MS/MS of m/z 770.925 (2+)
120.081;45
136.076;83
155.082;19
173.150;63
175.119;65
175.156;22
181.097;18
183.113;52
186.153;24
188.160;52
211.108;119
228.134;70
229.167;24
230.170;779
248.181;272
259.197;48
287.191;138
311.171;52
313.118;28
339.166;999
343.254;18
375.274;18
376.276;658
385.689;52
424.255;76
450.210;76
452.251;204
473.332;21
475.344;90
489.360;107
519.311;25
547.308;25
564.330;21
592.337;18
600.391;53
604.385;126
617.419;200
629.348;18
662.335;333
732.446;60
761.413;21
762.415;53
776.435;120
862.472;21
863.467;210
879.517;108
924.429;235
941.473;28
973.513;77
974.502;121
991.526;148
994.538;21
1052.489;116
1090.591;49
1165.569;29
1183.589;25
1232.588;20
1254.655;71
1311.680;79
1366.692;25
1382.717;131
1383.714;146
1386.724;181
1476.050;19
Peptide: (tmt)-GPYDFDQIK(tmt)
ID confidence: confident, 99%
Modified residues: a TMT 6/10/11-plex tag on the N-terminus and a TMT 6/10/11-plex tag on K9
Calculated mass: 1539.8339 Da
Share of listed intensity explained: 44%
Protein match: WD repeat-containing protein 44 (WDR44, Q5JSH3)
Location: 493-501
Organism: Homo sapiens
Neutral mass: 1539.835 Da
Residues whose order the peaks leave open: P2-Y3
Peak labels: 120.08 F immonium | 136.08 Y immonium | 230.17 whole tag | 259.20 a1 | 287.19 b1 | 376.28 y1 | 489.36 y2 | 519.31 a3 | 547.31 b3 | 600.39 y3-17 | 617.42 y3 | 662.34 b4 | 732.45 y4 | 762.42 prec-17^2+ | 879.52 y5 | 924.43 b6 | 994.54 y6 | 1052.49 b7 | 1165.57 b8 | 1254.66 y8

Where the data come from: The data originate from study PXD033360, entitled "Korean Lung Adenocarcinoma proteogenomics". The sample derives from Homo sapiens. Experimental condition: material: lung tissue; clinical group: never-smoker lung adenocarcinoma without EGFR or ALK alteration; extract: tryptic peptides, high-pH reversed-phase fraction, global proteome; fraction: 10. Peptides were produced with trypsin as the protease. Setup: Q Exactive, HCD.